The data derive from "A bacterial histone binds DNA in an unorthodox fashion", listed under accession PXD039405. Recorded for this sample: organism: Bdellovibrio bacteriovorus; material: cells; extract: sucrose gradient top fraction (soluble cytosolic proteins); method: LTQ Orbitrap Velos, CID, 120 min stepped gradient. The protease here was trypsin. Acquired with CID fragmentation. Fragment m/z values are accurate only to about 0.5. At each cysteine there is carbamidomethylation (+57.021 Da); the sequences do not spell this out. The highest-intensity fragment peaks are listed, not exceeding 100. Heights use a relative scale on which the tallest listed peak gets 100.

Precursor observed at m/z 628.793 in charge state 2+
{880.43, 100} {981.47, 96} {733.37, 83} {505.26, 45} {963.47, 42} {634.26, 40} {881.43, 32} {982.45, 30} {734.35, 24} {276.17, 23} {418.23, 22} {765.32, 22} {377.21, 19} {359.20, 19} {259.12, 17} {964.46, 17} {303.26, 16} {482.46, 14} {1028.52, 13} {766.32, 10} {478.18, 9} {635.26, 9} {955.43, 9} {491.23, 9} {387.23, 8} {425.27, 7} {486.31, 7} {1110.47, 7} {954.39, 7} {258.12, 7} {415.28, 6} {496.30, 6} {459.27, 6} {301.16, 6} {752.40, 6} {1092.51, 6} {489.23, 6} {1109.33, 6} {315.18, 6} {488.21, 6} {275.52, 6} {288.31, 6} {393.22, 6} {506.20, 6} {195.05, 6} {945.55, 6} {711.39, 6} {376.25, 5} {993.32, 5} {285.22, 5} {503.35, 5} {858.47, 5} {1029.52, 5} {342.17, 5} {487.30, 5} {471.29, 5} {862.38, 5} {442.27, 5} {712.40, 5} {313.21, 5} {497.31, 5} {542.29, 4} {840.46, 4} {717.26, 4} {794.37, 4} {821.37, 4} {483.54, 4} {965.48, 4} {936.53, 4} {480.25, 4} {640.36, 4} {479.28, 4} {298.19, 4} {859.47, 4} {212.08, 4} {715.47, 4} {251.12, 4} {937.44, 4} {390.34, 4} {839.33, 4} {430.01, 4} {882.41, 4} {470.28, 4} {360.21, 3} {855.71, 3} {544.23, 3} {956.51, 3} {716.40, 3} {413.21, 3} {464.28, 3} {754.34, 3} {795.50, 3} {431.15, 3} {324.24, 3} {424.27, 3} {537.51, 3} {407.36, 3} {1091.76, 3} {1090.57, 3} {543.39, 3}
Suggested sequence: M[Oxidation]QTFVESN[Deamidated]GVK
Est. probability: 99%
Molecular formula: C53H85N13O20S
Calculated mass: 1255.5755 Da
Intensity explained: 59%
Cleavages seen: 8 of 10
From protein: Zn-dependent protease (B9G79_13770, A0A1Z3NAS2)
Measured neutral mass: 1255.571 Da
Fragment annotation:
303.26: y3 +GVK
418.23: y4 +N[Deamidated]
505.26: y5 +S
634.26: y6 +E
733.37: y7 +V
880.43: y8 +F
981.47: y9 +T
491.23: y9^2+
276.17: b2 +M[Oxidation]Q
377.21: b3 +T
752.40: b6 +FVE
839.33: b7 +S
954.39: b8 +N[Deamidated]
1110.47: b10 +GV
285.22: y3-H2O
488.21: y5-NH3
482.46: y9-H2O^2+
258.12: b2-H2O
259.12: b2-NH3
359.20: b3-H2O
821.37: b7-H2O
993.32: b9-H2O
496.30: a4
635.26: y6 isotope
881.43: y8 isotope
982.45: y9 isotope